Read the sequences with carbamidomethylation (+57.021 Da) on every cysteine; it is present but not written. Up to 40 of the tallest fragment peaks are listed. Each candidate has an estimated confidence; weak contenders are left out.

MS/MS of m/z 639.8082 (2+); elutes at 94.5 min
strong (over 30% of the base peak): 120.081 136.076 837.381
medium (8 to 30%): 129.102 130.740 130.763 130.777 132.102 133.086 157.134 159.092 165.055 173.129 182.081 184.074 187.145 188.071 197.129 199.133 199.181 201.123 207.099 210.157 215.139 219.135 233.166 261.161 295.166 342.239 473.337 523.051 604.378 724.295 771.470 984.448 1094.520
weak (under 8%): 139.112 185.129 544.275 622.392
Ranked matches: {"DPMPDPALFLY": "90%"}
PTMs: none; Chemical formula: C61H87N11O17S; Cleavages seen: 4 of 10; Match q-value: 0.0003; Protein match: Coiled-coil domain-containing 92B (CCDC92B, A0A8I5KY20); Taxon: Homo sapiens; Residues the ladder does not order: D1-A7
Annotation: y1 = 182.081, y2 = 295.166, b7 = 724.295, b8 = 837.381, b9 = 984.448, imm. F = 120.081, imm. Y = 136.076

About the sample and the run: The sample was prepared from Homo sapiens. The study profiles MHC class I-presented peptides of human induced pluripotent stem cells to find pluripotency-associated peptides that could serve as shared tumor-specific antigens. Three iPSC lines were analysed either untreated or after interferon gamma treatment to raise MHC-I levels, each in two technical injections. The peptides were analyzed without enzymatic digestion. Mass spectrometer used: Q Exactive HF.